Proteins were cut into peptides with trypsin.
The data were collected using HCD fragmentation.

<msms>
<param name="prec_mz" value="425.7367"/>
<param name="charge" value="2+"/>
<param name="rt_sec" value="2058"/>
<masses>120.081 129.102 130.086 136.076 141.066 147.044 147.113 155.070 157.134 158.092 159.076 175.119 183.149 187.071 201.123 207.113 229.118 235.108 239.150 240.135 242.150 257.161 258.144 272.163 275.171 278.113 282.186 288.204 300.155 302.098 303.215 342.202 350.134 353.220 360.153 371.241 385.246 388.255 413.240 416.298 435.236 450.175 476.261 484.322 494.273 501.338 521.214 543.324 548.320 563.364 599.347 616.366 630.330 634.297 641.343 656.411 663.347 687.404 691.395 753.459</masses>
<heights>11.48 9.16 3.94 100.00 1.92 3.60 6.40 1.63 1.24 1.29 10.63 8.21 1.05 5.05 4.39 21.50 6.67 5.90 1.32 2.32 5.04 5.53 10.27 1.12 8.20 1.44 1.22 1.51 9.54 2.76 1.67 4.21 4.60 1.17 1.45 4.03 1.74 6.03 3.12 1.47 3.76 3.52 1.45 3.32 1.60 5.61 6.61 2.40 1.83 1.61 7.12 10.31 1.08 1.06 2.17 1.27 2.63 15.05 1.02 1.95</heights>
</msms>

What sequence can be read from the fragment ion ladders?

Precursor (2+) at m/z 425.7367: neutral mass 849.459 Da.

The y series is read from the C-terminus and starts from water plus a proton (19.018):
y1 147.113: +128.095 = K
y2 275.171: +128.058 = Q
y3 388.255: +113.084 = L/I
y4 501.338: +113.083 = L/I
y5 616.366: +115.028 = D
y6 687.404: +71.038 = A
Subtract the last y ion from the whole peptide (MH+): 163.06 = Y

The b ions, taken from the N-terminus, build up from a proton (1.007):
b2 235.108: +234.101 = tentatively A + Y, or F + S, or H + P, order unknown
b3 350.134: +115.026 = D

Peptide matched to the spectrum: YADLLQK, computed mass 849.460 Da. The masses do not tell L from I, so that choice is not read from the ladders.

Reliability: very high, 99%
Peak labels:
y1-H2O: 129.10
y1-NH3: 130.09
imm. Y: 136.08
y1: 147.11
int(AD-CO): 159.08
int(AD): 187.07
int(DL-CO): 201.12
a2: 207.11
int(DL): 229.12
b2: 235.11
int(LQ): 242.15
y2-H2O: 257.16
y2-NH3: 258.14
y2: 275.17
int(ADL): 300.16
int(DLL): 342.20
b3: 350.13
y3: 388.26
int(ADLL): 413.24
y4: 501.34
y5: 616.37
y6: 687.40